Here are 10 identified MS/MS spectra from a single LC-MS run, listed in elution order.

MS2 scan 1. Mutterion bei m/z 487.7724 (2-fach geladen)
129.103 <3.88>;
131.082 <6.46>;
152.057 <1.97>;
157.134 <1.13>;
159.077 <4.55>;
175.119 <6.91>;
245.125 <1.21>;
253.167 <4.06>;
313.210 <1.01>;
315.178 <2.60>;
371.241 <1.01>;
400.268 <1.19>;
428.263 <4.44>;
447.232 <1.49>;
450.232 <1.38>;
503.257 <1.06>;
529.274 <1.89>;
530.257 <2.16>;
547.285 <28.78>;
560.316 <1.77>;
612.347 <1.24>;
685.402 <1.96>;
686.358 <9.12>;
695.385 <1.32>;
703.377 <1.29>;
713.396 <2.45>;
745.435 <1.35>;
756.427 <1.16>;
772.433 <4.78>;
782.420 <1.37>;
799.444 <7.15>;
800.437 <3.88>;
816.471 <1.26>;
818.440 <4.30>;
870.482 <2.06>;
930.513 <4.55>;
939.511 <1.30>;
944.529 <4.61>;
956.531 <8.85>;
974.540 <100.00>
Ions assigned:
* 131.08 = a(2)
* 159.08 = b(2)
* 175.12 = y(1)
* 245.13 = y(2)-NH3
* 400.27 = a(4)
* 428.26 = b(4)
* 450.23 = y(4)
* 529.27 = y(5)-H2O
* 530.26 = y(5)-NH3
* 547.29 = y(5)
* 612.35 = b(6)
* 685.40 = a(7)
* 686.36 = y(6)-NH3
* 695.39 = b(7)-H2O
* 713.40 = b(7)
* 782.42 = b(8)-H2O
* 799.44 = y(7)-NH3
* 816.47 = y(7)
* 870.48 = y(8)-NH3
* 974.54 = prec
Suggested sequence: SALRPSTSR
Probability: 0.99

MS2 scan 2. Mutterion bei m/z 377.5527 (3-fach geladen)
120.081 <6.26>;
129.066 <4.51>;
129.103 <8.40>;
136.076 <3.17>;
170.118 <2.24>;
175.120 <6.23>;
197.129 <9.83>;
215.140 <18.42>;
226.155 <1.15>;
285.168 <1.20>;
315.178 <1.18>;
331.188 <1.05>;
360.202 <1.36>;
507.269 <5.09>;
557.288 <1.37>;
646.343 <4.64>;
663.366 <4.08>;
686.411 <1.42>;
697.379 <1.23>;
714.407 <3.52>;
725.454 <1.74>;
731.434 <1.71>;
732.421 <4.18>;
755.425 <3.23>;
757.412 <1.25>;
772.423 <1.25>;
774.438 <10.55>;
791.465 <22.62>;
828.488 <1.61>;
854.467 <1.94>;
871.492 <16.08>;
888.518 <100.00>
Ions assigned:
* 120.08 = imm. F
* 175.12 = y(1)
* 215.14 = a(2)
* 226.16 = internal-PK
* 285.17 = y(2)-H2O
* 360.20 = y(3)
* 507.27 = y(4)
* 646.34 = y(5)-NH3
* 663.37 = y(5)
* 714.41 = internal-PKRFGQ
* 774.44 = y(6)-NH3
* 791.47 = y(6)
* 871.49 = y(7)-NH3
* 888.52 = y(7)
Suggested sequence: EIPKRFGQR
Probability: 0.99

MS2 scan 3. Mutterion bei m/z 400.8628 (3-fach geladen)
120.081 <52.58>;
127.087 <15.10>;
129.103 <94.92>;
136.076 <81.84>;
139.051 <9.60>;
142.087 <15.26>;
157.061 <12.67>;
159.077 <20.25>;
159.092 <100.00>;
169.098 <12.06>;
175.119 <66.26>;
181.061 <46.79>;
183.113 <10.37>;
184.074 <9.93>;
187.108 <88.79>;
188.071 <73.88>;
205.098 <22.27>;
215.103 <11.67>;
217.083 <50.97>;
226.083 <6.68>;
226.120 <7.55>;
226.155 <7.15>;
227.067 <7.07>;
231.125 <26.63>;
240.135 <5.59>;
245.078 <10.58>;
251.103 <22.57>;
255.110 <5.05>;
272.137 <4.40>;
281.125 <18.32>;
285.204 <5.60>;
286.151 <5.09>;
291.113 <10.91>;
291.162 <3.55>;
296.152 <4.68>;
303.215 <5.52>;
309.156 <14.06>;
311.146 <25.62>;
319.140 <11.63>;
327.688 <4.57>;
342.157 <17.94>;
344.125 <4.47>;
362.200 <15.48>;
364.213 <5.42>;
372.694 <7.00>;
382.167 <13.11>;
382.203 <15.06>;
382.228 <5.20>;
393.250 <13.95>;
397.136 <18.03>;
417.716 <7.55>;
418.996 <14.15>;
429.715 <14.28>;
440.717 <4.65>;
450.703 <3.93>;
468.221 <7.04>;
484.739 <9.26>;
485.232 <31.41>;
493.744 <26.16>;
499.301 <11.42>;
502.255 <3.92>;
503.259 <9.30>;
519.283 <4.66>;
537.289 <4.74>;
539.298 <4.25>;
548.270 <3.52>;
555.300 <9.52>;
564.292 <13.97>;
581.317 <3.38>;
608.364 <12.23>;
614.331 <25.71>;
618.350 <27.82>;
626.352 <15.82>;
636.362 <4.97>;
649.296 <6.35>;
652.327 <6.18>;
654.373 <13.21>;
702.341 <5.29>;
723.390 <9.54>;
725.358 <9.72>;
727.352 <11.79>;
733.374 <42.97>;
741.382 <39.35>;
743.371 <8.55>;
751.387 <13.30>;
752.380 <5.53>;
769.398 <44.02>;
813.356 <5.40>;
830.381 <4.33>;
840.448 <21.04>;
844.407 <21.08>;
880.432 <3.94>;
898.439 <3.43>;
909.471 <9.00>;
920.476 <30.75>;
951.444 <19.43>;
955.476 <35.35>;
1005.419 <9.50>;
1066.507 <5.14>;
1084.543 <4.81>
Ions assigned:
* 136.08 = imm. Y
* 175.12 = y(1)
* 187.11 = a(2)
* 215.10 = b(2)
* 291.16 = y(4)++
* 372.69 = y(5)++
* 429.72 = y(6)++
* 484.74 = y(7)-H2O++
* 485.23 = y(7)-NH3++
* 493.74 = y(7)++
* 564.29 = y(4)-NH3
* 581.32 = y(4)
* 727.35 = y(5)-NH3
Suggested sequence: DVQNYYSRR
Probability: 0.99

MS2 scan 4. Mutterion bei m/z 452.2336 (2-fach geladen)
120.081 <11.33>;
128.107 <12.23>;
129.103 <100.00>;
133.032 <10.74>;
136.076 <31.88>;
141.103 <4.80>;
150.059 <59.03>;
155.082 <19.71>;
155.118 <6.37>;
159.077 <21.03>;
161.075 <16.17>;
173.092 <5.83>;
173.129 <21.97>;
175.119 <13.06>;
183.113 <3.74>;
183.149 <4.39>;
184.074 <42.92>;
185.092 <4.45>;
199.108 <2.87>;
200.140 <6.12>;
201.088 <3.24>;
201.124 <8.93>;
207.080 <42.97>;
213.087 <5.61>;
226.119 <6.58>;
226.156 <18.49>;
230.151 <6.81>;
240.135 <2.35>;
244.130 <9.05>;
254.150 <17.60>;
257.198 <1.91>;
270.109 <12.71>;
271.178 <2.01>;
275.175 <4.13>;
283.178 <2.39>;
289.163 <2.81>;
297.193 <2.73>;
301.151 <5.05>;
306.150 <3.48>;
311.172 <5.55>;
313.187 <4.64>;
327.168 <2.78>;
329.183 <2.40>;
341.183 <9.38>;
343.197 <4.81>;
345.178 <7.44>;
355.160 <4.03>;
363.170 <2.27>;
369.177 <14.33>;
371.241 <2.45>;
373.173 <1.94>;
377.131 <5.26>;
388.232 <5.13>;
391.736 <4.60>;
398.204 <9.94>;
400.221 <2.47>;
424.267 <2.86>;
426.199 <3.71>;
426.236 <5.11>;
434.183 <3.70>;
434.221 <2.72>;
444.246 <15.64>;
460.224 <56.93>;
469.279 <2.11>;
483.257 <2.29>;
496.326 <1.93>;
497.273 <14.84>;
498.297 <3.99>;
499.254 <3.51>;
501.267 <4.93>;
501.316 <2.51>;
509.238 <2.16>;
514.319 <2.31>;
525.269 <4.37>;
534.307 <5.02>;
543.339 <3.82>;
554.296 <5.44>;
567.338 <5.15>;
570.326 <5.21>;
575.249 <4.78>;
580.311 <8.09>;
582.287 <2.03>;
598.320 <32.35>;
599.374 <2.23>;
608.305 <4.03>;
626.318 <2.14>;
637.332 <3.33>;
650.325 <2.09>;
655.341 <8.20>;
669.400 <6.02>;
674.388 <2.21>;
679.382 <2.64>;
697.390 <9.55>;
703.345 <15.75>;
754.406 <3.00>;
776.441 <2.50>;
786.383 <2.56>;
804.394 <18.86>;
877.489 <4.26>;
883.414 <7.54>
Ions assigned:
* 150.06 = y(1)
* 173.13 = a(2)
* 183.11 = b(2)-H2O
* 201.12 = b(2)
* 207.08 = y(2)
* 254.15 = internal-PGV
* 270.11 = internal-DPG
* 306.15 = y(3)
* 311.17 = internal-PGVG
* 327.17 = internal-TKD-H2O
* 341.18 = internal-KDP
* 345.18 = internal-TKD
* 363.17 = y(4)
* 369.18 = internal-DPGV
* 398.20 = internal-KDPG
* 426.24 = b(4)-H2O
* 444.25 = b(4)
* 460.22 = y(5)
* 570.33 = a(6)
* 575.25 = y(6)
* 580.31 = b(6)-H2O
* 598.32 = b(6)
* 679.38 = b(7)-H2O
* 697.39 = b(7)
* 703.35 = y(7)
* 754.41 = b(8)
* 786.38 = y(8)-H2O
* 804.39 = y(8)
Suggested sequence: VTKDPGVGM
Probability: 0.99

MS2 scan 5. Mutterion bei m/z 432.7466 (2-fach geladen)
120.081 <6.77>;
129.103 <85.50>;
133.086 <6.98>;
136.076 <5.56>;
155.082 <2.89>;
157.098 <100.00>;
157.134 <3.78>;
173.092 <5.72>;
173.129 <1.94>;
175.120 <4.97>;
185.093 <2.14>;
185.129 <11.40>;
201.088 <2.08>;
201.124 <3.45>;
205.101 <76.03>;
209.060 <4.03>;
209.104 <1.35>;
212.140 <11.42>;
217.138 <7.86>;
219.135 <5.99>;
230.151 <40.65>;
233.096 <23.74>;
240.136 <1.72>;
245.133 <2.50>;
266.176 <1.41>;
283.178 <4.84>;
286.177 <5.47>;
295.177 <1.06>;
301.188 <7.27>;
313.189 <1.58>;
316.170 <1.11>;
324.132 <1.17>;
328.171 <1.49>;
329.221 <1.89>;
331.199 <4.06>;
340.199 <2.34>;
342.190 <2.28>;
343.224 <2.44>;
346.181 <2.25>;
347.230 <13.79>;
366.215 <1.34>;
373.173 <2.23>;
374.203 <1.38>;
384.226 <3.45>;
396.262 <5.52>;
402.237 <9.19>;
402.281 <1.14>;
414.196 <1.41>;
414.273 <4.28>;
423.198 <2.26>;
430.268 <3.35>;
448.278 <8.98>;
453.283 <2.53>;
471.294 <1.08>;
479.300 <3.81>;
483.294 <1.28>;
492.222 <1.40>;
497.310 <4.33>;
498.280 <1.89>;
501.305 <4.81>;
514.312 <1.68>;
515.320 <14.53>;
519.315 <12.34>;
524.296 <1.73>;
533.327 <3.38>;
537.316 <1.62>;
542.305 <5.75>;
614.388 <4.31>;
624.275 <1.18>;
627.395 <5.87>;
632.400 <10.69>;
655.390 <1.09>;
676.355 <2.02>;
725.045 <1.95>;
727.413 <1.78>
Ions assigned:
* 201.12 = y(2)-H2O
* 205.10 = a(2)
* 219.14 = y(2)
* 233.10 = b(2)
* 283.18 = internal-ATK-H2O
* 286.18 = internal-LAT
* 301.19 = internal-ATK
* 313.19 = internal-TKT-H2O
* 316.17 = internal-MLA
* 328.17 = b(3)-H2O
* 329.22 = y(3)-H2O
* 331.20 = internal-TKT
* 346.18 = b(3)
* 347.23 = y(3)
* 402.24 = internal-ATKT
* 414.27 = internal-LATK
* 430.27 = y(4)-H2O
* 448.28 = y(4)
* 501.31 = y(5)-H2O
* 519.32 = y(5)
* 614.39 = y(6)-H2O
* 632.40 = y(6)
Suggested sequence: TMLATKTV
Probability: 0.99

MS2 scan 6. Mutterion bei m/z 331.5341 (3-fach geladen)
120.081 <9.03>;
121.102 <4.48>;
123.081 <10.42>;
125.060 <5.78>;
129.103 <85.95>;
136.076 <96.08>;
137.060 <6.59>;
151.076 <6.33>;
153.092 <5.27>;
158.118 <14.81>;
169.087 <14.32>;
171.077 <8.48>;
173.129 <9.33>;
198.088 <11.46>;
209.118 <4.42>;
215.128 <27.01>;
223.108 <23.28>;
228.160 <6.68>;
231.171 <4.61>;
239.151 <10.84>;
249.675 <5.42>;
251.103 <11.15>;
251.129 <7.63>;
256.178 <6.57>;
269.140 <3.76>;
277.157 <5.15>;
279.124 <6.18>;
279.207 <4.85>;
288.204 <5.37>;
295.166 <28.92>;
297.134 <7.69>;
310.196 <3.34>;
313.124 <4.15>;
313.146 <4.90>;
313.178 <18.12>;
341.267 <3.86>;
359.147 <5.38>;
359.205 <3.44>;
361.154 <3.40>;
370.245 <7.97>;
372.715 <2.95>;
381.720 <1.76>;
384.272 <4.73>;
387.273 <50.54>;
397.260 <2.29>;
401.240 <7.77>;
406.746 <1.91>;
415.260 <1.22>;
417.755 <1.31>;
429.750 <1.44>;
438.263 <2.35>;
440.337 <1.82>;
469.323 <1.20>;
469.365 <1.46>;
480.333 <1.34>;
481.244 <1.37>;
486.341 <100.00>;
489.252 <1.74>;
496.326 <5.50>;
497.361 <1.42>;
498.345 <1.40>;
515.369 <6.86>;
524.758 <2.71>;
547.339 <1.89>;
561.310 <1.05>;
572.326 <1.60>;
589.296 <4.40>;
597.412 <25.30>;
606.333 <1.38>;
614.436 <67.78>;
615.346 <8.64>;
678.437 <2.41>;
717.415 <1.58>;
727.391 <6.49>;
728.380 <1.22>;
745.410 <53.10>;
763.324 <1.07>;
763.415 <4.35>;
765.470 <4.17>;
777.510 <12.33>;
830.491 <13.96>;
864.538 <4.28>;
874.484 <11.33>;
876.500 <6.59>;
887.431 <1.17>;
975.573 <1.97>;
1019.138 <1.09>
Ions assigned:
* 136.08 = imm. Y
* 198.09 = b(2)-H2O
* 223.11 = internal-SY-CO
* 231.17 = y(2)
* 251.10 = internal-SY
* 256.18 = internal-VR
* 361.15 = b(3)-H2O
* 370.25 = y(3)-NH3
* 372.72 = b(6)-H2O++
* 381.72 = b(6)++
* 384.27 = internal-KVR
* 387.27 = y(3)
* 429.75 = b(7)-NH3++
* 438.26 = b(7)++
* 469.32 = y(4)-NH3
* 486.34 = y(4)
* 489.25 = b(4)-H2O
* 497.36 = internal-KVRL
* 547.34 = internal-YKVR
* 589.30 = b(5)-NH3
* 597.41 = y(5)-NH3
* 606.33 = b(5)
* 614.44 = y(5)
* 745.41 = b(6)-NH3
* 777.51 = y(6)
* 864.54 = y(7)
Suggested sequence: QSYKVRLV
Probability: 0.99

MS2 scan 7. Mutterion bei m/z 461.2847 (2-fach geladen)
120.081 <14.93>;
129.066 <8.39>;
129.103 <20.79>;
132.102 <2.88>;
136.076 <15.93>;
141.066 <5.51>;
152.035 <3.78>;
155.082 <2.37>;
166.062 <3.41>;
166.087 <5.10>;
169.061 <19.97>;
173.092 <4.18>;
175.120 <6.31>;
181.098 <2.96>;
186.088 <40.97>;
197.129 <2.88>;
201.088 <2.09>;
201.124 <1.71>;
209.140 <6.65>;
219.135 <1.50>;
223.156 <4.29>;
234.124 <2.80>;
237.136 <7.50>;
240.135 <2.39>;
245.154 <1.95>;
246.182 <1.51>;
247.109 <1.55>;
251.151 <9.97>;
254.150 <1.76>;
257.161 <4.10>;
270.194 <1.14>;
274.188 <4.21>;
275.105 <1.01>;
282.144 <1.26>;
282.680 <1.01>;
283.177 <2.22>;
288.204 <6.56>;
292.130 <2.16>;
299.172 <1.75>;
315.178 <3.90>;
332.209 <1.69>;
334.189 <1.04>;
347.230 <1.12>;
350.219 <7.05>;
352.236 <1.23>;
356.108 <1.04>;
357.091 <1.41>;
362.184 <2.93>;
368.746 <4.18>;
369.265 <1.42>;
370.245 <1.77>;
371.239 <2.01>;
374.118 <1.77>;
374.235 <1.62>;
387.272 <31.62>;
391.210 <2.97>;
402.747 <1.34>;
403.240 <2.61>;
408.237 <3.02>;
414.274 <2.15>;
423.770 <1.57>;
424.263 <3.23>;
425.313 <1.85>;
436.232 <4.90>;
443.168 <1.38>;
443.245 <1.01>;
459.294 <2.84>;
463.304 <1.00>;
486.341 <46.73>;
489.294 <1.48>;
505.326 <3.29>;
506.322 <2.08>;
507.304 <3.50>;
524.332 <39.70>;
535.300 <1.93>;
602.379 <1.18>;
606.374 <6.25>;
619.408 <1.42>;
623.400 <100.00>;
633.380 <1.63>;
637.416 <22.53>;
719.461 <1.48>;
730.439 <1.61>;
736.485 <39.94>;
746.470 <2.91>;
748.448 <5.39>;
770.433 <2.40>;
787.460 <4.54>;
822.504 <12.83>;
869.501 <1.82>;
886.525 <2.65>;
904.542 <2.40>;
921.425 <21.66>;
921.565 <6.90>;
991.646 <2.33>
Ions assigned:
* 169.06 = b(2)-NH3
* 186.09 = b(2)
* 209.14 = internal-HV-CO
* 223.16 = internal-LH-CO
* 237.14 = internal-HV
* 251.15 = internal-LH
* 257.16 = y(2)-NH3
* 270.19 = internal-LR
* 274.19 = y(2)
* 282.14 = b(3)-NH3
* 299.17 = b(3)
* 350.22 = internal-LHV
* 368.75 = y(6)++
* 370.25 = y(3)-NH3
* 387.27 = y(3)
* 402.75 = b(7)++
* 408.24 = a(4)
* 424.26 = y(7)-NH3++
* 436.23 = b(4)
* 463.30 = internal-LHVL
* 486.34 = y(4)
* 506.32 = internal-HVLR
* 507.30 = a(5)
* 535.30 = b(5)
* 606.37 = y(5)-NH3
* 623.40 = y(5)
* 719.46 = y(6)-NH3
* 736.49 = y(6)
* 787.46 = b(7)-NH3
* 921.57 = prec
Suggested sequence: GQLHVLRV
Probability: 0.99

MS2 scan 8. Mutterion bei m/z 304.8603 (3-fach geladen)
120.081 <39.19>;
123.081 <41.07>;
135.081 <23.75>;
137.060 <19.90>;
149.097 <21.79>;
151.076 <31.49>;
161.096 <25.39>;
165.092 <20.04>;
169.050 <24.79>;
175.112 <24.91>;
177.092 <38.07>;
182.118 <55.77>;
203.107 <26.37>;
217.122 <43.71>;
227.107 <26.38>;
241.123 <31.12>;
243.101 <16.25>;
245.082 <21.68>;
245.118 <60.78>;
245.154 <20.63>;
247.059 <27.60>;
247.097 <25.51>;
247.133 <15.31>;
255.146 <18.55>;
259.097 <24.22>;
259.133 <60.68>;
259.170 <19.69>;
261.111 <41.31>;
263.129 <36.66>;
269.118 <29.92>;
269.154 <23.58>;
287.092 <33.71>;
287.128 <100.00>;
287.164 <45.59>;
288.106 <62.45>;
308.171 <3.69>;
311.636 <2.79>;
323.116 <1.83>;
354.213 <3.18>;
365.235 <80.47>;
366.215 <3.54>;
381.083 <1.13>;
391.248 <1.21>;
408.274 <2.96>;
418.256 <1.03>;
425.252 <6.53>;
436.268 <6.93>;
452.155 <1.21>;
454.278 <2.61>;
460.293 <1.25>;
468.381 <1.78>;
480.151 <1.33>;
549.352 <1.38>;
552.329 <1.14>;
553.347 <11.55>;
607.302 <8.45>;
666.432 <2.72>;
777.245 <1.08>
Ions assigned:
* 120.08 = imm. F
* 255.15 = y(2)
* 354.21 = y(3)
* 425.25 = y(4)
* 553.35 = y(5)
* 666.43 = y(6)
Suggested sequence: VFIKAVHV
Probability: 0.90

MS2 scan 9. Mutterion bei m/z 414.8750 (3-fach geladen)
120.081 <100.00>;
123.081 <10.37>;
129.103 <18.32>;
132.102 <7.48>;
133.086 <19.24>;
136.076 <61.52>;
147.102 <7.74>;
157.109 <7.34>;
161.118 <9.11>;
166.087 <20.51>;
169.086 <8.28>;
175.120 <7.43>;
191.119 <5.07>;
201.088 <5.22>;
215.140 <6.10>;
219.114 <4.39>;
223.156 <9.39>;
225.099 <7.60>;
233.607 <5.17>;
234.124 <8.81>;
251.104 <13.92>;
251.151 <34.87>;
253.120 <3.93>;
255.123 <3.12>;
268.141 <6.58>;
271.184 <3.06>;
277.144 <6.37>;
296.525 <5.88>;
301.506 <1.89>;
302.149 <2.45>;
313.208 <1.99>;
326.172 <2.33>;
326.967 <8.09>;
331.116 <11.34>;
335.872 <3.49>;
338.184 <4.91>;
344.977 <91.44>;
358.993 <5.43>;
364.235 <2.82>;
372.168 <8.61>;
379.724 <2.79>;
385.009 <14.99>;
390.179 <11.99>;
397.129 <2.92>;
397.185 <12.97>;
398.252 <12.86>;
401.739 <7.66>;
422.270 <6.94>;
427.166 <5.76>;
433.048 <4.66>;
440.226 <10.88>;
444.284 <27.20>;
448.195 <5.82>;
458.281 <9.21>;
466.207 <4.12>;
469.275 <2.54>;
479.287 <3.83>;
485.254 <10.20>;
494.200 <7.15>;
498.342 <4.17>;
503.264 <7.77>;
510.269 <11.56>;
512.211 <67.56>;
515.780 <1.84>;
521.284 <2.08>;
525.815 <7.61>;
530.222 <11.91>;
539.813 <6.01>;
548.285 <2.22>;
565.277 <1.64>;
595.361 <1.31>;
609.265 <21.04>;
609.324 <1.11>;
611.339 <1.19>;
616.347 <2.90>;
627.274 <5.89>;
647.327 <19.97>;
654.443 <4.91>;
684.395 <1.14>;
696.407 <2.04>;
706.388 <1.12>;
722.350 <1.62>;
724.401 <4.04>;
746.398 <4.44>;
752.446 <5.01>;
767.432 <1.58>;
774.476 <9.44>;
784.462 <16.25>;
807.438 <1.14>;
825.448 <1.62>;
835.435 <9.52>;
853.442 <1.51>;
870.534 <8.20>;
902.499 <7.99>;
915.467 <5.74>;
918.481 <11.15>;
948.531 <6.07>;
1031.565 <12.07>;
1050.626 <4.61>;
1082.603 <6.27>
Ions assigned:
* 120.08 = imm. F
* 166.09 = y(1)
* 253.12 = y(2)
* 326.17 = internal-DPL
* 338.18 = internal-LHS
* 364.24 = internal-LLH
* 372.17 = y(3)-H2O
* 390.18 = y(3)
* 397.19 = b(3)-H2O
* 485.25 = y(4)-H2O
* 503.26 = y(4)
* 512.21 = b(4)-H2O
* 530.22 = b(4)
* 548.29 = y(9)-H2O++
* 609.27 = b(5)-H2O
* 616.35 = y(5)
* 627.27 = b(5)
* 722.35 = b(6)-H2O
* 825.45 = a(7)
* 835.44 = b(7)-H2O
* 853.44 = b(7)
Suggested sequence: EERDPLLHSF
Probability: 0.99

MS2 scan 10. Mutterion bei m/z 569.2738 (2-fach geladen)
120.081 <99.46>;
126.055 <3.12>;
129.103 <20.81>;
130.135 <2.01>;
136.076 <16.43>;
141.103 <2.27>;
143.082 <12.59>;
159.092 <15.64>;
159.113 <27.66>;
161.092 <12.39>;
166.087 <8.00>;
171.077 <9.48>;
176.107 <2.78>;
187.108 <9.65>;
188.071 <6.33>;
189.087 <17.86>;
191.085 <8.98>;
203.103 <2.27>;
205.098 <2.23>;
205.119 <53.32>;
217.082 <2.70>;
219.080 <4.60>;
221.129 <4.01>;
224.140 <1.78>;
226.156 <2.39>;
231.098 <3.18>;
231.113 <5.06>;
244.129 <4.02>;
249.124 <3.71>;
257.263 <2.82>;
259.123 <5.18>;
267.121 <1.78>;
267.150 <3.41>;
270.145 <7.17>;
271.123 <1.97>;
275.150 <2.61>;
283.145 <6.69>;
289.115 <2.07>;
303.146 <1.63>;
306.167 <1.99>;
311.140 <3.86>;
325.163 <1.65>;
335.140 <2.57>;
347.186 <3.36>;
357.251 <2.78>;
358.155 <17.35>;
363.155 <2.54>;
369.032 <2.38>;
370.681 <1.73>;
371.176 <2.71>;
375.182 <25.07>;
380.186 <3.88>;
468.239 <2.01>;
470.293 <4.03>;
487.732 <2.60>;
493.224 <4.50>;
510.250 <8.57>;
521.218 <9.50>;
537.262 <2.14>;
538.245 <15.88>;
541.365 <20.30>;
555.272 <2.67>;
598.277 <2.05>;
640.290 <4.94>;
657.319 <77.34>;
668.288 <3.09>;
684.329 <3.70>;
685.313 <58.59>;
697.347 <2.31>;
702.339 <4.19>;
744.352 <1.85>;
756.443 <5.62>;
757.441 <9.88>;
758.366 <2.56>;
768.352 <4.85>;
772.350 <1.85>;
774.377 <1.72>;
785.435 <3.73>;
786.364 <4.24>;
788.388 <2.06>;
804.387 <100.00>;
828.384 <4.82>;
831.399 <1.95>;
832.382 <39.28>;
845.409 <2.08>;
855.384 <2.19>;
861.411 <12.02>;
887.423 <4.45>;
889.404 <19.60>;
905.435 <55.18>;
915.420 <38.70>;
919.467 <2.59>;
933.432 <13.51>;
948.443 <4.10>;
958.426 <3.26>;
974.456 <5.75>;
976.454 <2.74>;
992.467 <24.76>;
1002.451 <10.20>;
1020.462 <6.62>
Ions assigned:
* 120.08 = imm. F
* 136.08 = imm. Y
* 161.09 = internal-TS-CO
* 171.08 = internal-TS-H2O
* 187.11 = y(2)-H2O
* 189.09 = internal-TS
* 191.09 = a(2)
* 205.12 = y(2)
* 219.08 = b(2)
* 221.13 = internal-FT-CO
* 231.11 = internal-FT-H2O
* 249.12 = internal-FT
* 283.15 = internal-YF-CO
* 306.17 = y(3)
* 311.14 = internal-YF
* 347.19 = a(3)
* 358.16 = b(3)-NH3
* 375.18 = b(3)
* 510.25 = a(4)
* 521.22 = b(4)-NH3
* 538.25 = b(4)
* 598.28 = internal-MRYF
* 657.32 = a(5)
* 668.29 = b(5)-NH3
* 685.31 = b(5)
* 804.39 = a(6)
* 832.38 = b(6)
* 905.44 = a(7)
* 915.42 = b(7)-H2O
* 919.47 = y(7)
* 933.43 = b(7)
* 992.47 = a(8)
* 1002.45 = b(8)-H2O
* 1020.46 = b(8)
Suggested sequence: SMRYFFTSV
Probability: 0.99

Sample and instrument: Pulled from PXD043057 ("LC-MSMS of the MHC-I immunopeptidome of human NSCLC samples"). Sample origin: Homo sapiens. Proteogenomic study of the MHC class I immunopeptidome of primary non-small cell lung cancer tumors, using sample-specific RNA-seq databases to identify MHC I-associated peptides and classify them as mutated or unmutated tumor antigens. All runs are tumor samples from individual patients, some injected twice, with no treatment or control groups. Recorded for this sample: material: lung tumor tissue; clinical group: non-small cell lung carcinoma; extract: MHC class I immunoprecipitation (W6/32), eluted peptides. Digestion protocol: none (no protease). Tandem mass spectra were obtained on orbitrap.